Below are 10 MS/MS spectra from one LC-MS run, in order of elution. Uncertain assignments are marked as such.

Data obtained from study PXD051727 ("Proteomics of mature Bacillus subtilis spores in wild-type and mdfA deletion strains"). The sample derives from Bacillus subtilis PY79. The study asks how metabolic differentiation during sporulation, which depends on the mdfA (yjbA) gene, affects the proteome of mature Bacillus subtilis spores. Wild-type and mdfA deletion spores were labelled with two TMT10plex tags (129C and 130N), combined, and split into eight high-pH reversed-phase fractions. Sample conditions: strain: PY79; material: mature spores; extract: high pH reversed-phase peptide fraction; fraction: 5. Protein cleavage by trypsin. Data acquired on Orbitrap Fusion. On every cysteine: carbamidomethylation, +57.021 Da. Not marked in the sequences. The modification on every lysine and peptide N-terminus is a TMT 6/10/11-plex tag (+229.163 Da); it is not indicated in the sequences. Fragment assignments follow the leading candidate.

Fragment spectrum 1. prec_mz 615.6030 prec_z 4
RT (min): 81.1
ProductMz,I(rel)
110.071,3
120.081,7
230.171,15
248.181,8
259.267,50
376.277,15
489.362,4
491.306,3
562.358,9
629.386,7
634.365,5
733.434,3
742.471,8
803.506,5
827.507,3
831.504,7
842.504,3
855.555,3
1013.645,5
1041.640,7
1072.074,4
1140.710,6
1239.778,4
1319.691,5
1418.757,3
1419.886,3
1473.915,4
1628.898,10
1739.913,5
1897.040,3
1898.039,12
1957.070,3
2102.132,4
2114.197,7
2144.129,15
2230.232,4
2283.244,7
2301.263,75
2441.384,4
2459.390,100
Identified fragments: 376.277: y1; 562.358: y2; 1319.691: y9; 1418.757: y10; 1628.898: y12; 831.504: b3; 1041.640: b5; 1140.710: b6; 1239.778: b7; 1898.039: b13; 1739.913: y13-H2O; 803.506: a3; 1013.645: a5; 2459.390: p; 230.171: cleaved tag
Proposed sequence: DKEPLVVYATSVDWK with a sodium ion in place of a proton (+21.982 Da); the site is not settled - weak

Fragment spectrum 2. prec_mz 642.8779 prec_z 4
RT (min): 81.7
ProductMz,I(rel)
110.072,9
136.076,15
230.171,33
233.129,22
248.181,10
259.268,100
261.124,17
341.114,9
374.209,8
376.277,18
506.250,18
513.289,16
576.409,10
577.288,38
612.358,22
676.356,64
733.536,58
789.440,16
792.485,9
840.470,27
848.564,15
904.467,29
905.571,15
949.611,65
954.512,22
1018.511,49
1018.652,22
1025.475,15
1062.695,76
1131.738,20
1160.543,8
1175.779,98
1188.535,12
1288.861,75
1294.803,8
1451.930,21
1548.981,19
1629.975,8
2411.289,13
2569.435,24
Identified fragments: 376.277: y1; 733.536: y2; 848.564: y3; 949.611: y4; 1062.695: y5; 1175.779: y6; 1288.861: y7; 1451.930: y8; 1548.981: y9; 506.250: b2; 577.288: b3; 676.356: b4; 789.440: b5; 904.467: b6; 1018.511: b7; 513.289: b3-CH4SO; 612.358: b4-CH4SO; 840.470: b6-CH4SO; 954.512: b7-CH4SO; 233.129: int(PY-CO); 261.124: int(PY); 374.209: int(PYI); 136.076: imm(Y); 230.171: cleaved tag
Proposed sequence: M[+15.9949]EAVLDNPYILITDKK isolated at M+2 - very strong
PTMs: oxidation on M1
Calculated mass: 2565.4696 Da

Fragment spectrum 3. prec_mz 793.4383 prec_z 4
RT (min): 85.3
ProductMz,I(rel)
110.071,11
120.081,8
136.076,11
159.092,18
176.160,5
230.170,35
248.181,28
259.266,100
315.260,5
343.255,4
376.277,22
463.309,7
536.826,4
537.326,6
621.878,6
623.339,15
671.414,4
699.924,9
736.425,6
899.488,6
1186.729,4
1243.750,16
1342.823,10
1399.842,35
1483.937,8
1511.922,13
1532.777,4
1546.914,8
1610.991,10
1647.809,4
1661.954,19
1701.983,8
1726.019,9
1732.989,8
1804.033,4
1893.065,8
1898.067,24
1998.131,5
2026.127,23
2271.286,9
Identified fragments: 376.277: y1; 463.309: y2; 623.339: y3; 736.425: y4; 899.488: y5; 343.255: b1; 699.924: b9^2+; 1511.922: b10; 1610.991: b11; 1726.019: b12; 1898.067: b14; 2026.127: b15; 315.260: a1; 1483.937: a10; 1998.131: a15; 136.076: imm(Y); 230.170: cleaved tag
Proposed sequence: LIAVDEKGNIVDGDQIMYICSK isolated at M+2 - very strong
PTMs: only the fixed ones
Calculated mass: 3167.7179 Da

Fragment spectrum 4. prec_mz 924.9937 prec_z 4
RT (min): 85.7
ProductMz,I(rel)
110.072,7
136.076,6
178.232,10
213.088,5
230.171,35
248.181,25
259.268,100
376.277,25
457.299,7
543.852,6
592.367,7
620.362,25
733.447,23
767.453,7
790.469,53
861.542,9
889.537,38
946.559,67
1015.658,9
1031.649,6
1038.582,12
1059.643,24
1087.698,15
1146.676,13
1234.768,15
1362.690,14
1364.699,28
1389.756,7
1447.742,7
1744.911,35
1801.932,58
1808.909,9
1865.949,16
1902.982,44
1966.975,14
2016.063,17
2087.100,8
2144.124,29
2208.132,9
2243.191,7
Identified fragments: 376.277: y1; 767.453: y4; 1038.582: y6; 1364.699: y10; 1808.909: y14; 1966.975: y16; 2208.132: y19; 457.299: b3; 620.362: b4; 733.447: b5; 790.469: b6; 889.537: b7; 946.559: b8; 1059.643: b9; 1146.676: b10; 1389.756: b13; 1447.742: y11-CH4SO; 1744.911: y14-CH4SO; 1801.932: y15-CH4SO; 1902.982: y16-CH4SO; 2016.063: y17-CH4SO; 2087.100: y18-CH4SO; 2144.124: y19-CH4SO; 2243.191: y20-CH4SO; 592.367: a4; 861.542: a7; 1031.649: a9; 136.076: imm(Y); 230.171: cleaved tag
Proposed sequence: GIGYLGVGISGGEVGALTGPSIM[+15.9949]PGGDRDVYEK isolated at M+1 - very strong
PTMs: oxidation on M23
Calculated mass: 3694.9282 Da

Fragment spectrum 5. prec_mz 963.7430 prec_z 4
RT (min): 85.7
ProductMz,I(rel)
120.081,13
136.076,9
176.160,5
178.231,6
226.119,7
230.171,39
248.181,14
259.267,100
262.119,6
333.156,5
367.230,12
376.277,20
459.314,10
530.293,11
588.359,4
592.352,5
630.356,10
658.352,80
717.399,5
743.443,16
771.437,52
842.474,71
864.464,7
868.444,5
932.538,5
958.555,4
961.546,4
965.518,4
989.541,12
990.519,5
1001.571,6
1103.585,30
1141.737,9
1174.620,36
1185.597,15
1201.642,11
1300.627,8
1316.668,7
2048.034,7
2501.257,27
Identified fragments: 376.277: y1; 367.230: b1; 530.293: b2; 658.352: b3; 771.437: b4; 842.474: b5; 989.541: b6; 1103.585: b7; 1174.620: b8; 459.314: y2-CH4SO; 588.359: y3-CH4SO; 717.399: y4-CH4SO; 864.464: y5-CH4SO; 965.518: y6-CH4SO; 1185.597: y8-CH4SO; 1300.627: y9-CH4SO; 2048.034: y13-CH4SO; 2501.257: y17-CH4SO; 630.356: a3; 743.443: a4; 961.546: a6; 226.119: int(PQ); 262.119: int(FN); 333.156: int(AFN); 958.555: int(PQIDKF); 120.081: imm(F); 136.076: imm(Y); 230.171: cleaved tag
Proposed sequence: HYQIAFNAIPQIDKFQDN[+0.9840]GYTFEEM[+15.9949]K - moderate

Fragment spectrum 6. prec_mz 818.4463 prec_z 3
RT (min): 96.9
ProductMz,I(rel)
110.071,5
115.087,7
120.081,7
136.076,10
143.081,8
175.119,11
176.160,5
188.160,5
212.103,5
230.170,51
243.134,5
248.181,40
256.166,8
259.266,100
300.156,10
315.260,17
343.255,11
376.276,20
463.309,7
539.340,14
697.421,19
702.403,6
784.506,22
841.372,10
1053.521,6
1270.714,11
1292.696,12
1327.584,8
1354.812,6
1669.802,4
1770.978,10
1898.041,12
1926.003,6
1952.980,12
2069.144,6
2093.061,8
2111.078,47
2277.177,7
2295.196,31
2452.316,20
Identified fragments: 175.119: y1; 784.506: y7; 1292.696: y13; 2111.078: y21; 343.255: b1; 2093.061: y21-H2O; 315.260: a1; 136.076: imm(Y); 230.170: cleaved tag
Proposed sequence: IPSGSVYIDGSGIGDIGNIVLR + a sodium ion in place of a proton (+21.982 Da) (site open) - weak

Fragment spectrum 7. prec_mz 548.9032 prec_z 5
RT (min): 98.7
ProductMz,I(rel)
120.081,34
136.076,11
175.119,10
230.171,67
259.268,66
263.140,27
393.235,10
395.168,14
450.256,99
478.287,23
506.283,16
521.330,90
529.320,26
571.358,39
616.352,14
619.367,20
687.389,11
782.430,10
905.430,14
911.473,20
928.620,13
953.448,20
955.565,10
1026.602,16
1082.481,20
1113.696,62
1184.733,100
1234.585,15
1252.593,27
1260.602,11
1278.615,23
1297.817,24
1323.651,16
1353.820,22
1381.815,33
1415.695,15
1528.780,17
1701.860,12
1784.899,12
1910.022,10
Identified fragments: 175.119: y1; 571.358: y5; 928.620: y6; 1113.696: y8; 1184.733: y9; 1297.817: y10; 529.320: b3; 616.352: b4; 687.389: b5; 953.448: b7; 1082.481: b8; 1278.615: b10-H2O; 120.081: imm(F); 230.171: cleaved tag
Proposed sequence: AIDSAVEELTFIAGQKPVVTR with a calcium ion in place of two protons (+37.947 Da); the site is not settled - strong

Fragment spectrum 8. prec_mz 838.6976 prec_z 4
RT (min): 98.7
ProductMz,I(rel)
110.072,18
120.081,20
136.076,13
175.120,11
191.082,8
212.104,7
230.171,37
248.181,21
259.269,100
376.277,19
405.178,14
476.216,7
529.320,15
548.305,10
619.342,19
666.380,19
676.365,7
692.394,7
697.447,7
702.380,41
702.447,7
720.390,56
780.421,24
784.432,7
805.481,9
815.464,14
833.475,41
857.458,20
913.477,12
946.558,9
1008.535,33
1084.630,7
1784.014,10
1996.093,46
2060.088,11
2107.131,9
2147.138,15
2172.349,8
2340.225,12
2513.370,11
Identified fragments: 175.120: y1; 2060.088: y16; 548.305: b4; 619.342: b5; 720.390: b6; 833.475: b7; 946.558: b8; 2147.138: b17; 784.432: y7-CH4SO; 913.477: y8-CH4SO; 1784.014: y14-CH4SO; 1996.093: y16-CH4SO; 2340.225: y19-CH4SO; 702.380: b6-H2O; 815.464: b7-H2O; 692.394: a6; 805.481: a7; 857.458: int(PDKTAD); 120.081: imm(F); 230.171: cleaved tag
Proposed sequence: GFGGATLLSEQPDKTADLLENIM[+15.9949]GLER isolated at M+2 - moderate; GFGGATLLSEQPDKTADLLEN[+0.9840]IM[+15.9949]GLER isolated at M+1 - very weak
Deamidation and a 13C precursor both add about 1 Da.

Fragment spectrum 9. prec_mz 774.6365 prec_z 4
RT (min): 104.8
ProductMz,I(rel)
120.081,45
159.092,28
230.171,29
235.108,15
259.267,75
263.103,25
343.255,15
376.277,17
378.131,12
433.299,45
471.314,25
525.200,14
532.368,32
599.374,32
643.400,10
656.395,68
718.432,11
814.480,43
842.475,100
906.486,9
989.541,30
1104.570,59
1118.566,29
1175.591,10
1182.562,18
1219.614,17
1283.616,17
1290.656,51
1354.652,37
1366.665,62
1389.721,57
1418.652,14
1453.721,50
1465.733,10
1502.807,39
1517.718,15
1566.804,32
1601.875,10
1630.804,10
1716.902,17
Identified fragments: 376.277: y1; 433.299: y2; 532.368: y3; 718.432: y5; 343.255: b1; 471.314: b2; 599.374: b3; 656.395: b4; 842.475: b5; 989.541: b6; 1104.570: b7; 1366.665: b9; 1465.733: b10; 643.400: y4-H2O; 814.480: a5; 235.108: int(FD-CO); 263.103: int(FD); 378.131: int(DFD); 525.200: int(FDFD); 120.081: imm(F); 159.092: imm(W); 230.171: cleaved tag
Proposed sequence: IQQGWFDFDVIVATPDMM[+15.9949]GEVGK, carrying a potassium ion in place of a proton (+37.956 Da) at an undetermined site - weak; IQQGWFDFDVIVATPDM[+15.9949]MGEVGK with a potassium ion in place of a proton (+37.956 Da) (unlocalised) - weak
Same sequence; the site is what is uncertain.

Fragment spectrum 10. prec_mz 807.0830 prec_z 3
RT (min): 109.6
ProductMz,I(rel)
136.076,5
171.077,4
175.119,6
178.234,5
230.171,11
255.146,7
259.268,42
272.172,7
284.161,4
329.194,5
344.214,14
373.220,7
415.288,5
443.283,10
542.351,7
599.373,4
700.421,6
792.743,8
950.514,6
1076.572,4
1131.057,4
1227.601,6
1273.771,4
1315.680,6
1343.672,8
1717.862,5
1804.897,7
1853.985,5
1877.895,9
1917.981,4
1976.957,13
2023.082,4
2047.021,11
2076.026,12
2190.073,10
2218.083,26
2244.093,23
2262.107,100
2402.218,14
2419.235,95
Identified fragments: 175.119: y1; 272.172: y2; 373.220: y3; 1076.572: y9; 1227.601: y10; 1877.895: y16; 1976.957: y17; 2076.026: y18; 344.214: b1; 443.283: b2; 542.351: b3; 599.373: b4; 700.421: b5; 950.514: b7; 1343.672: b10; 1717.862: b13; 1804.897: b14; 1917.981: b15; 2047.021: b16; 255.146: y2-NH3; 415.288: a2; 1315.680: a10; 2419.235: p; 136.076: imm(Y); 230.171: cleaved tag
Proposed sequence: NVVGTYSIEEFVQSLETPR with a sodium ion in place of a proton (+21.982 Da) (unlocalised) - strong